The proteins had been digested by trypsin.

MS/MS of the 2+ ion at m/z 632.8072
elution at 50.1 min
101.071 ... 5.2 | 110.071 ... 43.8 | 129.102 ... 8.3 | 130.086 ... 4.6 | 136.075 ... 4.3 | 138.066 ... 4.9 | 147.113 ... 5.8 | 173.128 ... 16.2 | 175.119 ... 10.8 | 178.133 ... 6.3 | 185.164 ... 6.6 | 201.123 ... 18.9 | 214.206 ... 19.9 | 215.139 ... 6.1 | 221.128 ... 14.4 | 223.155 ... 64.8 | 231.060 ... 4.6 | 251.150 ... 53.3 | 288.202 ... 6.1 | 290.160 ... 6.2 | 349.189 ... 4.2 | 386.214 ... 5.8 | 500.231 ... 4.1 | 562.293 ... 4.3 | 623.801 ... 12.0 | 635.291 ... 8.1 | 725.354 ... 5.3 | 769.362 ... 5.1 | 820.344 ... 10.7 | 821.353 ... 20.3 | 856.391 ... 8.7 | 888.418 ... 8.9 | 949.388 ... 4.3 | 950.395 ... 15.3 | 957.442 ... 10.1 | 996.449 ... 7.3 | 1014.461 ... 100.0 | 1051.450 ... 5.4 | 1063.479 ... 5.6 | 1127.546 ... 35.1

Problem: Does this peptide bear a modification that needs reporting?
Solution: No, there is none to report.

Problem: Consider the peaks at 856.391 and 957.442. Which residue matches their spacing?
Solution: Gap: 101.051 | Match: threonine (T) | Residue mass: 101.048

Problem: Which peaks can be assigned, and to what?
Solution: 175.119 y1 +R | 386.214 y4 +GPG | 769.362 y7 +GYY | 856.391 y8 +S | 957.442 y9 +T | 1014.461 y10 +G | 1127.546 y11 +L | 251.150 b2 +HL | 996.449 y10-H2O | 290.160 b3-H2O | 223.155 a2 | 623.801 precursor-H2O 2+ | 110.071 Imm-H | 136.075 Imm-Y

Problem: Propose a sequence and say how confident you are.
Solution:
* HLGTSGYYGPGR [firm, 99%]

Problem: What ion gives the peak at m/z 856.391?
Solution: You are looking at y8 at m/z 856.391, which corresponds to the last 8 residues (SGYYGPGR), charge 1+.

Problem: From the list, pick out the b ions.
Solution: b2.

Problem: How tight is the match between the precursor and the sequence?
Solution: Referenced to the computed m/z of 632.8071, the error is +0.2 ppm.